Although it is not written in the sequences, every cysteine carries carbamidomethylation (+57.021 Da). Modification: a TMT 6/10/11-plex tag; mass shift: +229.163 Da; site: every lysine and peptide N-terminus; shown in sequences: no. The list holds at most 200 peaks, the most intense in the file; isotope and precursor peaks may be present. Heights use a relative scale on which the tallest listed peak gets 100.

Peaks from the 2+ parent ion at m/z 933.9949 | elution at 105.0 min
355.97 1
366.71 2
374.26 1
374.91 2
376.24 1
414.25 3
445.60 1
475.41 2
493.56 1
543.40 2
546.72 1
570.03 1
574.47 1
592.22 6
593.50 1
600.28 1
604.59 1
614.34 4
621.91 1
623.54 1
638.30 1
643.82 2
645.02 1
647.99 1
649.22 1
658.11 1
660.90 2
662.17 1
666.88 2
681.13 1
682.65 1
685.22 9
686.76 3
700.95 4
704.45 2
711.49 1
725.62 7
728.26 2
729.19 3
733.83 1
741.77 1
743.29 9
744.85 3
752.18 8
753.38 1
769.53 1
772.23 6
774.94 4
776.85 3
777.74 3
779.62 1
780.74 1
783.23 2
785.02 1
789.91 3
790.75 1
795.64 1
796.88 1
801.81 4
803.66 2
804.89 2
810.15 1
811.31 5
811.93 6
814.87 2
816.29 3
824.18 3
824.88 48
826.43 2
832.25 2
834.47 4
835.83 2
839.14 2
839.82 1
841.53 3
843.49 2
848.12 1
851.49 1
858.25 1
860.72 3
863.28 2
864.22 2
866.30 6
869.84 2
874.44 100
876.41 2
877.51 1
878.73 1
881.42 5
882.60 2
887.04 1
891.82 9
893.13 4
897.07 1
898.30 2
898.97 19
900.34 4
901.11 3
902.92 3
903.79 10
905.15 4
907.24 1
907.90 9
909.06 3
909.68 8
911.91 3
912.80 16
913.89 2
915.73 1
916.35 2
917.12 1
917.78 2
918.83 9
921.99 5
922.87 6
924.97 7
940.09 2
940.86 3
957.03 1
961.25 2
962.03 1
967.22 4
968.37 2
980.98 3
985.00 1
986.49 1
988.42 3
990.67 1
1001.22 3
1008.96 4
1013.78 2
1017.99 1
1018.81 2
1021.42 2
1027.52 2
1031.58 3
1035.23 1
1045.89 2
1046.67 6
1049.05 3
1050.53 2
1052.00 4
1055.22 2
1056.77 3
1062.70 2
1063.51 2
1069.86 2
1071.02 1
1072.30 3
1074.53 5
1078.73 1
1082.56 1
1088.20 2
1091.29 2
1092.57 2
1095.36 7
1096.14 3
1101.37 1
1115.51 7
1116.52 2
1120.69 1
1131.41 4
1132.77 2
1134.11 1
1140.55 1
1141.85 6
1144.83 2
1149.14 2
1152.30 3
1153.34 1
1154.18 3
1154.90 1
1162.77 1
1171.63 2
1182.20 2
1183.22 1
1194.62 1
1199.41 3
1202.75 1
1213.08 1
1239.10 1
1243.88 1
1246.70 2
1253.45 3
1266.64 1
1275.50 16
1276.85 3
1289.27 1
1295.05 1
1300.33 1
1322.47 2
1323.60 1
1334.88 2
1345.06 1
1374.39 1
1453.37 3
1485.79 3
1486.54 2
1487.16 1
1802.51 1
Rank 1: AITVASQTNCPLYVT
Confidence: 90%
PTMs: only the fixed ones | Calculated mass: 1865.9760 Da | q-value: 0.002 | Protein match: Dihydropyrimidinase-related protein 3 (Dpysl3, Q62188) | Residues: 239-253 | Protein's organism: Mus musculus | Neutral mass: 1865.975 Da | Order not fixed by the main ion series: A1-I2, T3-V4, P11-L12, Y13-T15
Matched peaks: 414.25 (b2), 592.22 (y5), 614.34 (b4), 685.22 (b5), 752.18 (y6), 753.38 (y6 M+1), 866.30 (y7), 900.34 (b7), 967.22 (y8), 968.37 (y8 M+1), 1095.36 (y9), 1115.51 (b9), 1116.52 (b9 M+1), 1253.45 (y11), 1275.50 (b10), 1485.79 (b12)

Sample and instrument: The analysed material came from Mus musculus. Proteins were digested with trypsin. The experiment used CID for fragmentation. Fragment m/z values are accurate only to about 0.5.